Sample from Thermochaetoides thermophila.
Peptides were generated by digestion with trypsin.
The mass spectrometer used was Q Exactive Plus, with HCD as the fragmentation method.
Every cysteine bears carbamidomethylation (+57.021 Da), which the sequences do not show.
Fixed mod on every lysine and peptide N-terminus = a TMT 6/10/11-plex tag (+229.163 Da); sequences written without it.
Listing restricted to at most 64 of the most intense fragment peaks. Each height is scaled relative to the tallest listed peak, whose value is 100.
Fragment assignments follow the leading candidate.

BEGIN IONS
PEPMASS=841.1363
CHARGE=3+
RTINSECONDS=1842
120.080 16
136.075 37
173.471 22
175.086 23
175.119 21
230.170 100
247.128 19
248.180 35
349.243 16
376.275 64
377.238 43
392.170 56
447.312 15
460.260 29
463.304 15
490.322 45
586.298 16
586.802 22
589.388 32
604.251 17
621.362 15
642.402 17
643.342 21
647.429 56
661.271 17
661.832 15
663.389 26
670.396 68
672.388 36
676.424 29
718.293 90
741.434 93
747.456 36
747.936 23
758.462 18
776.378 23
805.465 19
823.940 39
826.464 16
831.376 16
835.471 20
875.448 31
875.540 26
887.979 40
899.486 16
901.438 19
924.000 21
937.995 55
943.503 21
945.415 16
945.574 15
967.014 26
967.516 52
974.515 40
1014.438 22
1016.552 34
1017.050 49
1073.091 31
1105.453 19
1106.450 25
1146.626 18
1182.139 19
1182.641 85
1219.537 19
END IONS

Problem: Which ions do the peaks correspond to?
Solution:
cleaved tag	230.170
y1	376.275
y4	647.429
b15++	937.995
y16++ isotope	967.516
y17++ isotope	1017.050
b2	490.322
b1	377.238
y14++	887.979
b13++	823.940
b5	747.456
y17++	1016.552
b3	589.388
y18++	1073.091
b4	676.424
y6	875.540
y16++	967.014
precursor-NH3+++	835.471
immonium F	120.080
a1	349.243
y2	463.304

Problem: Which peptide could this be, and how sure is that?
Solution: FIVSAPTPFGREDLDALSK, probability 99%

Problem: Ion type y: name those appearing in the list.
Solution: y1, y2, y4, y6, y14, y16, y17 and y18.

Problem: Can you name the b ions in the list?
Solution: b1, b2, b3, b4, b5, b13 and b15.

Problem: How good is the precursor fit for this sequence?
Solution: The calculated m/z comes out at 841.1404, for an error of -4.9 ppm.

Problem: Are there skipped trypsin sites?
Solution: Number missed: 1, directly after R11.